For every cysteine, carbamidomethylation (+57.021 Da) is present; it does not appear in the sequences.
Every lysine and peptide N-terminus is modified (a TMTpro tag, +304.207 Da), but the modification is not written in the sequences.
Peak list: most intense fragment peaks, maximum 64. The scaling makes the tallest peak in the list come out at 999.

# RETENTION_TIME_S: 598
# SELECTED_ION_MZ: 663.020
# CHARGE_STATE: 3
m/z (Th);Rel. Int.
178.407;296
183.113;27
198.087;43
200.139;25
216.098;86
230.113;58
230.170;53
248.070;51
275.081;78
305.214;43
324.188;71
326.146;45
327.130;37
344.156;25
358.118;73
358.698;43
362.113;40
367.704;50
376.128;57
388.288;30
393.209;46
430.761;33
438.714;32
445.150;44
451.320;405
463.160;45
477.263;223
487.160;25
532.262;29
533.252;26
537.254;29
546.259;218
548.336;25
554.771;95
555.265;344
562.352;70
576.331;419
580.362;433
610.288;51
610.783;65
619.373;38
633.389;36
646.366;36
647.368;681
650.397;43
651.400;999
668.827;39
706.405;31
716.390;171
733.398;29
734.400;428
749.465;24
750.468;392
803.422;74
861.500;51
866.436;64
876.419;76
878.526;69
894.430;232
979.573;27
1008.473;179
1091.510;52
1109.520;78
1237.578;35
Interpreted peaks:
m/z 451.320: y1
m/z 580.362: y2
m/z 651.400: y3
m/z 750.468: y4
m/z 878.526: y5
m/z 979.573: y6
m/z 477.263: b2
m/z 576.331: b3
m/z 647.368: b4
m/z 734.400: b5
m/z 894.430: b6
m/z 1008.473: b7
m/z 1109.520: b8
m/z 1237.578: b9
m/z 562.352: y2-H2O
m/z 633.389: y3-H2O
m/z 861.500: y5-NH3
m/z 430.761: y5-H2O++
m/z 716.390: b5-H2O
m/z 876.419: b6-H2O
m/z 1091.510: b8-H2O
m/z 548.336: a3
m/z 619.373: a4
m/z 706.405: a5
m/z 866.436: a6
m/z 198.087: internal-NT-H2O
m/z 216.098: internal-NT
m/z 230.113: internal-TQ
m/z 248.070: internal-SC
m/z 275.081: internal-CN
m/z 326.146: internal-NTQ-H2O
m/z 344.156: internal-NTQ
m/z 358.118: internal-CNT-H2O
m/z 362.113: internal-SCN
m/z 376.128: internal-CNT
m/z 463.160: internal-SCNT
m/z 305.214: tag ion
Interpretation: GDVASCNTQVAEK, probability 99%
Modifications: only the fixed ones; Elemental formula: C70[13C]14H141N19[15N]4O29S; Theoretical neutral mass: 1986.0337 Da; Explained intensity: 76%; Cleavages seen: 11 of 12; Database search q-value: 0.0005; Measured neutral mass: 1986.038 Da; Order taken from the database: G1-D2

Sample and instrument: Source species: Homo sapiens. The digestion used trypsin. Fragmentation was carried out by HCD, with Orbitrap Fusion Lumos as the instrument.